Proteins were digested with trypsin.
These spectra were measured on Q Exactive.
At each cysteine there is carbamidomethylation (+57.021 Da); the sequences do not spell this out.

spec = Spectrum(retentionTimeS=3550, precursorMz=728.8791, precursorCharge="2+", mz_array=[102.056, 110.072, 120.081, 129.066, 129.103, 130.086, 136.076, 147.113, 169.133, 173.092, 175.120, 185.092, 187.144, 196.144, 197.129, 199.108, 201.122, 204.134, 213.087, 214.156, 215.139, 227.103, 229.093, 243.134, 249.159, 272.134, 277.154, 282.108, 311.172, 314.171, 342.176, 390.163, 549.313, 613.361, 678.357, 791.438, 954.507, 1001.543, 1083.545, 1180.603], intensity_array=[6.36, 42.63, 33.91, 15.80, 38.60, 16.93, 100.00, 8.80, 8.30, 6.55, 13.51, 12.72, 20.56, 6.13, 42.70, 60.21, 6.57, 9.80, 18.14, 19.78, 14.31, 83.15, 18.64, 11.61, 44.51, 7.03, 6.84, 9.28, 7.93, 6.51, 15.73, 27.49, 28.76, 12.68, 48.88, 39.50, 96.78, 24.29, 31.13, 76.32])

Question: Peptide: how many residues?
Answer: The peptide has 11 residues.

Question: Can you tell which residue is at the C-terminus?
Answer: Arginine, R.

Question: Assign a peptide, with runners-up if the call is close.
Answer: YLPEYIEFINR
Probability: 99%

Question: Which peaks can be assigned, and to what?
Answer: y1 175.120, y4 549.313, y5 678.357, y6 791.438, y7 954.507, y8 1083.545, y9 1180.603, b2 277.154, y2-NH3 272.134, a2 249.159, int PE-CO 199.108, int IE-CO 215.139, int PE 227.103, int IE 243.134, int PEY 390.163, immonium E 102.056, immonium F 120.081, immonium Y 136.076

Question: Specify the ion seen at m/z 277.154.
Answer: That's b2 at m/z 277.154, in other words the first 2 residues (YL), charge 1+.

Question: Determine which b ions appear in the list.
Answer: b2.

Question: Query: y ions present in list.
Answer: y1, y4, y5, y6, y7, y8 and y9.

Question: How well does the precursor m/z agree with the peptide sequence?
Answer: +2.6 ppm, based on a calculated m/z of 728.8772.